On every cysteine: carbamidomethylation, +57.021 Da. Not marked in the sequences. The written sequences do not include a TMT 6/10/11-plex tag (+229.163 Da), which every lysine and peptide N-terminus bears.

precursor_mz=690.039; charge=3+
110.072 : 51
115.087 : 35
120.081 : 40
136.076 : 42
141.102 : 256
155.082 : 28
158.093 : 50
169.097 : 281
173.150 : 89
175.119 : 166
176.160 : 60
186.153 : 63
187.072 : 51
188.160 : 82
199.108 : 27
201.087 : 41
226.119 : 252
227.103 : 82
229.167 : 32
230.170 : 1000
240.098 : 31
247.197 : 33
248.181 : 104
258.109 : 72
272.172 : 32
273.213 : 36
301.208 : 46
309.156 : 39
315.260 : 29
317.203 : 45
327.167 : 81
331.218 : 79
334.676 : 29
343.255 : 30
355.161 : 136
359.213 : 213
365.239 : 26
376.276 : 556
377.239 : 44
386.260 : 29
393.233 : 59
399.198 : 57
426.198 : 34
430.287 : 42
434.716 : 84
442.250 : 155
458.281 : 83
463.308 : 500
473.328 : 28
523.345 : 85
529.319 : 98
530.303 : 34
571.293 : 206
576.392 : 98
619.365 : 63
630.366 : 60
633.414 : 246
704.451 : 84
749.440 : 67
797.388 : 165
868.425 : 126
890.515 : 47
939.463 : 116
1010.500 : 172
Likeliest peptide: PDEPEAAAPAGEAGLSK, probability 0.99
Mods: only the fixed ones | Molecular formula: C84[13C]8H148N20[15N]2O31 | Bond coverage: 12 of 16 | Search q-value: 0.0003 | Species: Emiliania huxleyi | Residues whose order the peaks leave open: P1-D2, P4-E5, P9-A10, G11-E12
Peak annotations: y1 at 376.276 | y2 at 463.308 | y3 at 576.392 | y4 at 633.414 | y5 at 704.451 | y7 at 890.515 | b2 at 442.250 | b3 at 571.293 | b5 at 797.388 | b6 at 868.425 | b7 at 939.463 | b8 at 1010.500 | internal PAG at 226.119 | internal AGE-H2O at 240.098 | internal AGE at 258.109 | internal PAGE at 355.161 | internal PAGEA at 426.198 | tag ion at 230.170

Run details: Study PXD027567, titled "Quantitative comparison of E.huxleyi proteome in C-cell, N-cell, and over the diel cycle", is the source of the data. The sample comes from Emiliania huxleyi. Digestion protease: trypsin. The measurements used Q Exactive HF as the mass spectrometer and HCD for fragmentation.